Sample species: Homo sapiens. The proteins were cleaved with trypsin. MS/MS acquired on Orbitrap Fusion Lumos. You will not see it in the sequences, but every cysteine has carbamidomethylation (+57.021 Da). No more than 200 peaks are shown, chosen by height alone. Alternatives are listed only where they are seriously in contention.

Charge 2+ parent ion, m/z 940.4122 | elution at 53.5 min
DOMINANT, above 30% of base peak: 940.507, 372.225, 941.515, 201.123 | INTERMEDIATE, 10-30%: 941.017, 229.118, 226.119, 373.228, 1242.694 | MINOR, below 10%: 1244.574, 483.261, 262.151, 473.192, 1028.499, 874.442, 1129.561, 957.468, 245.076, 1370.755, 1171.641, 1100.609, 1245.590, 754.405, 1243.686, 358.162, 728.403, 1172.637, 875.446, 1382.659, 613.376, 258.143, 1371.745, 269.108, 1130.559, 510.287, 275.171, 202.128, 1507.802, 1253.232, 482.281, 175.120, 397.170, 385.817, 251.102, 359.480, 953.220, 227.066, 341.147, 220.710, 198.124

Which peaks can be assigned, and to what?
198.124 → int(QP-CO)
201.123 → a2+
202.128 → a2+ isotope
226.119 → int(QP)
227.066 → int(ED-H2O)
229.118 → b2+
245.076 → int(ED)
258.143 → y2-NH3+
275.171 → y2+
358.162 → b3+
372.225 → y3+
473.192 → b4+
483.261 → y4-NH3+
613.376 → y5+
728.403 → y6+
957.468 → y8+
1028.499 → y9+
1129.561 → y10+
1130.559 → y10+ isotope
1244.574 → y11+

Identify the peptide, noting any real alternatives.
DIEDYDTADNDLQPQK
Conf.: 99%
Runners-up: none close
Further peaks fit a co-eluting peptide: KLMHQAALLGQALQDSR, 2+, precursor 940.51. Ions: y1+ 175.120, y2+ 262.151, b3+ 373.228, b4+ 510.287, y8+ 874.442, y10+ 1100.609, y11+ 1171.641, y14+ 1507.802